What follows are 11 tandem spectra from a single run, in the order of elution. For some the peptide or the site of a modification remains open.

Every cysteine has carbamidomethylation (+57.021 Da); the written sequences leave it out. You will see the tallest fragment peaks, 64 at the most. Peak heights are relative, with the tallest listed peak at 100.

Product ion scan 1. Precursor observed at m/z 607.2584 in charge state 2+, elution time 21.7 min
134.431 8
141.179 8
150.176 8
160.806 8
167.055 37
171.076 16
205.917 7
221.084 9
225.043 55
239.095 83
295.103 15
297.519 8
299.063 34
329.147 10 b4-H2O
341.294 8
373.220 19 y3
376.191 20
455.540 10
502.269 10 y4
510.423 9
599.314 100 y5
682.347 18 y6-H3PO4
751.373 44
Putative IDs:
- ASSTST(ph)PEPTR | 70%
- ASST(ph)STPEPTR | 10%
- ASSTS(ph)TPEPTR | 5%
- something else | 15%
The fragments leave the site open.

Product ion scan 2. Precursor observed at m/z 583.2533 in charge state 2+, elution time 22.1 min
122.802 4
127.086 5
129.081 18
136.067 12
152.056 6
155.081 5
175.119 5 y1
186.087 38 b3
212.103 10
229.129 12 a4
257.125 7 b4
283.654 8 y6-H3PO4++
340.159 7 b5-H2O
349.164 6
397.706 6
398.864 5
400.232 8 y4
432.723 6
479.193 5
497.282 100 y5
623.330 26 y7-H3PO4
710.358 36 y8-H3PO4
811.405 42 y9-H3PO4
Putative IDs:
- GAGATSGS(ph)PPAGR | 95%
Chemical formula: C43H73N16O20P

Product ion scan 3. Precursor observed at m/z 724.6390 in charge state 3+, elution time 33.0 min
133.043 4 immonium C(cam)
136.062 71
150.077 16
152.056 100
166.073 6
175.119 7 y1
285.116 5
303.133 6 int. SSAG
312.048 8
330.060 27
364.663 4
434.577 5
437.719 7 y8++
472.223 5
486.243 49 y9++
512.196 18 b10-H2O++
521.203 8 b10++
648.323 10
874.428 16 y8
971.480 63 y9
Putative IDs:
- RASSAGES(ph)NTCPPEIGTSDR | 30%
- RASS(ph)AGESNTCPPEIGTSDR | 25%
- RAS(ph)SAGESNTCPPEIGTSDR | 25%
- RASSAGESNT(ph)CPPEIGTSDR | 5%
The fragments leave the site open.

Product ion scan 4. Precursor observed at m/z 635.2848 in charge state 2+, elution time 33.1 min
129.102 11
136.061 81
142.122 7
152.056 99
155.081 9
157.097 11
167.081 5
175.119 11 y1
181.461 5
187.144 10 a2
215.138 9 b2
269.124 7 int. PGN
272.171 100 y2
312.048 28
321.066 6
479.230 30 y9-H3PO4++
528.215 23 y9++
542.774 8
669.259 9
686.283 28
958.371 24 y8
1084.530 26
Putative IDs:
- ITPGNYGNT(ph)PR | 85%
- something else | 15%
Chemical formula: C51H81N16O20P

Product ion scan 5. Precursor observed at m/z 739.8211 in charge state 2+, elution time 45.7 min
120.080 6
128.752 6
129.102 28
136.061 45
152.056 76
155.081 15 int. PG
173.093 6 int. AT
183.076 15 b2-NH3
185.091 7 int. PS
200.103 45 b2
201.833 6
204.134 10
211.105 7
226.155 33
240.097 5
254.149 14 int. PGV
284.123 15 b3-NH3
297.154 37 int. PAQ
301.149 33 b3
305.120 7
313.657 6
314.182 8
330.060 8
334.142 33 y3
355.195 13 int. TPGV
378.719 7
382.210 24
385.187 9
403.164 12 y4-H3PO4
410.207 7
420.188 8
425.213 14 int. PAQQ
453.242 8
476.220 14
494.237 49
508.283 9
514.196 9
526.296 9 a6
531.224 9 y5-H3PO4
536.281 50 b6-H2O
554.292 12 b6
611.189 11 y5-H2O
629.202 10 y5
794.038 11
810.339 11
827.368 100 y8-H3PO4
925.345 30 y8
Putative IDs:
- QATPGVPAQQS(ph)PSM | 90%
Chemical formula: C58H96N17O24PS
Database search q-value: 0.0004

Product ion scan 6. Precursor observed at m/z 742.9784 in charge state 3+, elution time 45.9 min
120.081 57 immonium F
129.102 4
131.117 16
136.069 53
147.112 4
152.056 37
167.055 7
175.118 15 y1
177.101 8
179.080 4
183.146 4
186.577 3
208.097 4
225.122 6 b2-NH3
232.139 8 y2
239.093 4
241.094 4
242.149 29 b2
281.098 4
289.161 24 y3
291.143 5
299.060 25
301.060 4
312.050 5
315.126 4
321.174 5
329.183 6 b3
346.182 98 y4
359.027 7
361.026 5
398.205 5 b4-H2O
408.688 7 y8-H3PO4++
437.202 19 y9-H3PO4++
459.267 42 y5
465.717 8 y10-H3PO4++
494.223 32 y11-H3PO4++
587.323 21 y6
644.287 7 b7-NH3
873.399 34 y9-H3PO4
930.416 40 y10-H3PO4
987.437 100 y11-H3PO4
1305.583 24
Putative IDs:
- LQSSSASYGGGFGGGS(ph)CQLGGGR | 99%
Chemical formula: C87H136N29O36PS

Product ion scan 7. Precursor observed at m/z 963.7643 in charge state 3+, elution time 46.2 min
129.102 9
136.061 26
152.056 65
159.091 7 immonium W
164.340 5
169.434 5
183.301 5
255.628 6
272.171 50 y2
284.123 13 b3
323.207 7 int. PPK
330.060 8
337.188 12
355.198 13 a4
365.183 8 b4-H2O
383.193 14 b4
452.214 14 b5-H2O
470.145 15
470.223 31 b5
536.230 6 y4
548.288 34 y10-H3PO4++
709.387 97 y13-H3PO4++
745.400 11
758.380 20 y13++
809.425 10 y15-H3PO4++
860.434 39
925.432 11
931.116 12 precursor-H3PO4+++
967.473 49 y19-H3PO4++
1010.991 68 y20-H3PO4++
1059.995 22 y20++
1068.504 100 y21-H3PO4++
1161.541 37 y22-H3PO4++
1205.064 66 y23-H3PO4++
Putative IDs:
- (pyro)-QATVSWDSGGSDEAPPKPSRPGYPS(ph)PR | 85%
- something else | 15%
Chemical formula: C122H182N35O45P
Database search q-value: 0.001

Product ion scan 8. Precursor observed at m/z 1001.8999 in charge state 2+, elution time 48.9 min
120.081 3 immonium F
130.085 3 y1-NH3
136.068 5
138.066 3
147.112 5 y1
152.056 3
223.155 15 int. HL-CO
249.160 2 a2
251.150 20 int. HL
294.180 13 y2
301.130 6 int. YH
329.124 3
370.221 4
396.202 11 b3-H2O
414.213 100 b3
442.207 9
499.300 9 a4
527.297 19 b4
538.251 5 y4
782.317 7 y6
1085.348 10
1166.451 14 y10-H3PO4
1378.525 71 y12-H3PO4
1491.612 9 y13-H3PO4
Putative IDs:
- IYHLPDAES(ph)DEDEDFK | 90%
Chemical formula: C84H120N19O36P
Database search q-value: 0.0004

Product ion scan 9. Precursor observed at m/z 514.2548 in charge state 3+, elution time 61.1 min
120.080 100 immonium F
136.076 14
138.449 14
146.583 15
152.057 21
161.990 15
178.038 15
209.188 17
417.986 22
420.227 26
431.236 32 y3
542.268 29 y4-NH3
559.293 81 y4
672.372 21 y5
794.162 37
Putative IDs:
- VSS(ph)PLASFLQQQR | 60%
- VS(ph)SPLASFLQQQR | 15%
- VSSPLAS(ph)FLQQQR | 15%
The fragments leave the site open.

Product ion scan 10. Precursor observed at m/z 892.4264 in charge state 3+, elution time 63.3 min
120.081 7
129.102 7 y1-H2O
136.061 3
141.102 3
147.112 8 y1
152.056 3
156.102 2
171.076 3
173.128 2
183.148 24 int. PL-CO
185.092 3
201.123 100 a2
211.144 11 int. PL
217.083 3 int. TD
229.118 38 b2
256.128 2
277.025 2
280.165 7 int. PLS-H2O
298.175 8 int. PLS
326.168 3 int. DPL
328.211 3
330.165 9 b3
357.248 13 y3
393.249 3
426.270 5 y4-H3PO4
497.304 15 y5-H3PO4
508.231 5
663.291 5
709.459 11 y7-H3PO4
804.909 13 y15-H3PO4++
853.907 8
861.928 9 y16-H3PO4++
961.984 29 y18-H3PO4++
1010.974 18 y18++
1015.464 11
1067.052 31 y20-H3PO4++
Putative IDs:
- DITDPLSLNTCTDEGHVVLAS(ph)PLK | 90%
Chemical formula: C111H184N29O43PS

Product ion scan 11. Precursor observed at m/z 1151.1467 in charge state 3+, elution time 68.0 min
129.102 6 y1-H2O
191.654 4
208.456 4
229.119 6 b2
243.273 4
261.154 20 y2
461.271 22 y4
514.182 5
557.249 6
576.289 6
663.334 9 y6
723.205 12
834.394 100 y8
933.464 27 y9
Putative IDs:
- LDLDSSTASFDPPSDMDS(ph)EAEDLVGNSDSLNK | 10%
- LDLDS(ph)STASFDPPSDMDSEAEDLVGNSDSLNK | 10%
- LDLDSSTAS(ph)FDPPSDMDSEAEDLVGNSDSLNK | 10%
- LDLDSSTASFDPPS(ph)DMDSEAEDLVGNSDSLNK | 10%
- something else | 60%
The fragments leave the site open.

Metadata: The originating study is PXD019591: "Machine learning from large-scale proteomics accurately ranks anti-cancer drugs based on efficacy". The sample originates from Homo sapiens. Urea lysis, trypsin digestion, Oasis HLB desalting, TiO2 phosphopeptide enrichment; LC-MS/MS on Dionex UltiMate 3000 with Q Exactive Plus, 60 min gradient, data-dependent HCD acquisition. The sample: material: cancer cell line. Protease used: trypsin. Instrument | Q Exactive Plus.